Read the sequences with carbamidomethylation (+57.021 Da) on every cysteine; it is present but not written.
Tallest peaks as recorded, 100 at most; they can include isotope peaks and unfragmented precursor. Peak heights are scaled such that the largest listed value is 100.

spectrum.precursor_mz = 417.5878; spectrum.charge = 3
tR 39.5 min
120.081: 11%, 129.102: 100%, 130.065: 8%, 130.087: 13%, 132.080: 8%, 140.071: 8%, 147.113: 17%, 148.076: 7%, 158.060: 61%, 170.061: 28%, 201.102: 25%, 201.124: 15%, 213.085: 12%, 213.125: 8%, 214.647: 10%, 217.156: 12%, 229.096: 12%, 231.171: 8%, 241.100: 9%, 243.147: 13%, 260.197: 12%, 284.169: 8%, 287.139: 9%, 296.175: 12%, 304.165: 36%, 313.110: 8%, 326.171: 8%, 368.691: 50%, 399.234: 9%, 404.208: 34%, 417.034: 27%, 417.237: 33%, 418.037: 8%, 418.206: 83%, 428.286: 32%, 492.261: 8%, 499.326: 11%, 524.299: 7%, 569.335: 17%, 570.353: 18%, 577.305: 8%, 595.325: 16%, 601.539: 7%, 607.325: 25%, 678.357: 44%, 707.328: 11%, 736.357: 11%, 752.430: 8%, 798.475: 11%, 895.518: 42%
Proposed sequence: LGGKPDLAAPALK
Reliability: 0.99
Modified residues: none
Formula: C57H99N15O16
Theoretical neutral mass: 1249.7394 Da
Error: +1.7 ppm
Intensity explained: 31%
Bond coverage: 8 of 12
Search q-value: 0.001
Taxon: Aspergillus oryzae
Neutral mass: 1249.742 Da
Stretches of unproven order: G2-K4, D6-L7, P10-A11
Fragment assignments: [(147.113, "y1"), (260.197, "y2"), (428.286, "y4"), (214.647, "y4^2"), (499.326, "y5"), (570.353, "y6"), (798.475, "y8"), (895.518, "y9"), (569.335, "y12^2"), (752.430, "b8"), (129.102, "y1-H2O"), (130.087, "y1-NH3"), (243.147, "internal-GGK"), (326.171, "internal-PDL")]

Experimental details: Organisms in this study: Lathyrus oleraceus and Aspergillus oryzae RIB40. Experimental condition: material: aqueous extract of colonized pea; time: 7 days; medium: whole yellow pea (solid-state fermentation). Peptides were generated by digestion with trypsin. Measurements were performed with Orbitrap Exploris 480 as the instrument.